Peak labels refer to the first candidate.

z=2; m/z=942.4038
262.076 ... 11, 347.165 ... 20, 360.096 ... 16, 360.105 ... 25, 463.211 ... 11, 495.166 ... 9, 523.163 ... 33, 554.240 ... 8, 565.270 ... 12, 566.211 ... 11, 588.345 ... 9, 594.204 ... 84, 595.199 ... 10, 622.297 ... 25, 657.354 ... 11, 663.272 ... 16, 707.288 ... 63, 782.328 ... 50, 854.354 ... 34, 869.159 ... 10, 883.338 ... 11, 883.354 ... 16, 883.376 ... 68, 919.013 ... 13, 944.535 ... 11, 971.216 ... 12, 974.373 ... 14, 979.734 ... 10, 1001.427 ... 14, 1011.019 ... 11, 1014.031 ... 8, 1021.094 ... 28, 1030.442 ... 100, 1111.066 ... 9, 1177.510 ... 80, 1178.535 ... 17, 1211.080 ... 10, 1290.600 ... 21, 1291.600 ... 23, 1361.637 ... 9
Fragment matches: 347.165 y3+, 565.270 y5+, 622.297 y6+, 782.328 y7+, 883.376 y8+, 1030.442 y9+, 1177.510 y10+, 1290.600 y11+, 1361.637 y12+, 360.105 b3+, 523.163 b4+, 594.204 b5+, 707.288 b6+, 854.354 b7+, 1001.427 b8+, 566.211 a5+, 1291.600 y11+ M+1
Best hit: DDEYALFFTC[Carbamidomethyl]GAFGDR
How sure: firm
PTMs: carbamidomethylation on C10 | Formula: C84H114N20O28S | Error: +5.2 ppm | Share of listed intensity explained: 71% | Protein: 2-aminoethylphosphonate--pyruvate transaminase (NEF87_002045, A0ABY6HQH5) | Taxon: Candidatus Lokiarchaeum | Precursor neutral mass: 1882.793 Da | Residues the ladder does not order: D1-E3, A12-F13, G14-R16

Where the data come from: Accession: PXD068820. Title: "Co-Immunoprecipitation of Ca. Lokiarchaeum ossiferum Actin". The sample was sourced from Candidatus Lokiarchaeum ossiferum. Conditions of this sample: material: formaldehyde-crosslinked cell lysate; treatment: IgG beads (control); extract: immunoprecipitation, on-bead digest. Digestion protease: trypsin. The peptides were measured on timsTOF HT.